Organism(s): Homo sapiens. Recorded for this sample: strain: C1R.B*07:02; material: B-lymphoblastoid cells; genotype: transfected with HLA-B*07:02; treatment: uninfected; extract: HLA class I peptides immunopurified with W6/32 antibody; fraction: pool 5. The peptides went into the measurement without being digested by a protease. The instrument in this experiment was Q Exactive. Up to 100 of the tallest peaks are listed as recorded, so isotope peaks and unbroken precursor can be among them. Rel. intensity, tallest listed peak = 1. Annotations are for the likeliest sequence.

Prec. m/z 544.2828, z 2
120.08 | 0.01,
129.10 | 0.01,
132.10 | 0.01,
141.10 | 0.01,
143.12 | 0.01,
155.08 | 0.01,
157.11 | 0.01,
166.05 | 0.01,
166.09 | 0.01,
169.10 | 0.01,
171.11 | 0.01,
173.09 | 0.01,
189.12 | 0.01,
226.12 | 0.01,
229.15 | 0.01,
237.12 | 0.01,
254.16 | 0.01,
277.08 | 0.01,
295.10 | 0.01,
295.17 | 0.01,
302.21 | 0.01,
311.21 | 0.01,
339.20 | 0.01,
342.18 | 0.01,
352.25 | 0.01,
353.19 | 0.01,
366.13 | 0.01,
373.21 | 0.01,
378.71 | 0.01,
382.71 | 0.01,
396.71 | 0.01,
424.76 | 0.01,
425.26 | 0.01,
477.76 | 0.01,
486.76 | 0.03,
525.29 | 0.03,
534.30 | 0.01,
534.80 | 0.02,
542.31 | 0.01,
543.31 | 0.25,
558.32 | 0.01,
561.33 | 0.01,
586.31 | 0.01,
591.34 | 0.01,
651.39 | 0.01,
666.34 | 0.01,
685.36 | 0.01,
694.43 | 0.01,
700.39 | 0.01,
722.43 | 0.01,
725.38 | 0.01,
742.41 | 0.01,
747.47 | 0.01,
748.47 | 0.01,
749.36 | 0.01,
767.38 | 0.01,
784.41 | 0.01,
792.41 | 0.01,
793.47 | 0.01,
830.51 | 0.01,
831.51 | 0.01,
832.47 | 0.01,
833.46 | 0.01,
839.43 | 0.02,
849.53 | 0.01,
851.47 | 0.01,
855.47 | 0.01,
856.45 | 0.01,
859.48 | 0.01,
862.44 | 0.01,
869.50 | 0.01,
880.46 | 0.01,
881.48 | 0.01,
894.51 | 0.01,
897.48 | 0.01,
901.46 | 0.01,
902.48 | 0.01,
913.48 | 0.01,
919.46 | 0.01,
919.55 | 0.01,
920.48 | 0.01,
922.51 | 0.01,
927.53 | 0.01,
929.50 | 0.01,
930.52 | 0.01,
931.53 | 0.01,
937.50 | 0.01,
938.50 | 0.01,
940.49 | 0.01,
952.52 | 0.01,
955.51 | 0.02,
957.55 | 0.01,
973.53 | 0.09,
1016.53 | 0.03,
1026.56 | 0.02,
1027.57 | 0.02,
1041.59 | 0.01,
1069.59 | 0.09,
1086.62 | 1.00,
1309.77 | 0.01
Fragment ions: 166.05 [y1 +M(ox)] | 295.10 [y2 +E] | 366.13 [y3 +A] | 749.36 [y7] | 862.44 [y8 +I] | 919.46 [y9 +G] | 1016.53 [y10 +P] | 169.10 [b2 +AP] | 226.12 [b3 +G] | 339.20 [b4 +I] | 722.43 [b8] | 793.47 [b9 +A] | 922.51 [b10 +E] | 277.08 [y2-18] | 685.36 [y7-64] | 855.47 [y9-64] | 901.46 [y9-18] | 952.52 [y10-64] | 141.10 [a2] | 311.21 [a4] | 694.43 [a8] | 894.51 [a10]
Best match: APGIGRAVAEM(ox) 0.80
Measured neutral mass: 1086.551 Da